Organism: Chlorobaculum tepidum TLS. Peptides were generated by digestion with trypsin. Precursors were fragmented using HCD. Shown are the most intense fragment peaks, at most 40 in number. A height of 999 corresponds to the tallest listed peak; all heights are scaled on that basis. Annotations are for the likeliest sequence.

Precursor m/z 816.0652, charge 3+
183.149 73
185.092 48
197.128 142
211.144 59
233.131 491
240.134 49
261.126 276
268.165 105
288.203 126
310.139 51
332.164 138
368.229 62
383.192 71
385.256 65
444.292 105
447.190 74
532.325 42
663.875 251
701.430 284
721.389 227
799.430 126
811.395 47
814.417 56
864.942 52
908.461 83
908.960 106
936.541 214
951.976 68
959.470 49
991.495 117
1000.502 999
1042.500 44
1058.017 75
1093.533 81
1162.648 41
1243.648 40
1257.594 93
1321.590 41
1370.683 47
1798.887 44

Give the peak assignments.
y2 +LR = 288.203, y3 +P = 385.256, y4 +F = 532.325, y8 = 936.541, y11^2 +FSR = 663.875, y12^2 +D = 721.389, y14^2 +AD = 814.417, y15^2 +T = 864.942, y16^2 +S = 908.461, y17^2 +S = 951.976, y18^2 +P = 1000.502, y19^2 +D = 1058.017, y20^2 +A = 1093.533, b2 +M(ox)L = 261.126, b3 +A = 332.164, b4 +D = 447.190, y3-NH3 = 368.229, y10-NH3 = 1162.648, y16-NH3 = 1798.887, y18-H2O^2 = 991.495, b2-CH4SO = 197.128, b3-CH4SO = 268.165, b4-CH4SO = 383.192, a2 = 233.131, internal PL-CO = 183.149, internal PS = 185.092, internal PL = 211.144, y16^2 13C = 908.960

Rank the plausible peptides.
M(ox)LADPSSTADDFSRPGHIFPLR, 99%

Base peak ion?
Identity of m/z 1000.502: y18^2 - the last 18 residues (PSSTADDFSRPGHIFPLR), charge 2+.

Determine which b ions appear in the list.
b2, b3 and b4.

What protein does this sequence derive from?
Riboflavin biosynthesis protein RibBA (ribBA, Q8KC35), residues 115 to 136.

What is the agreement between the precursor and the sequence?
The deviation from the calculated m/z of 816.0655 is -0.4 ppm.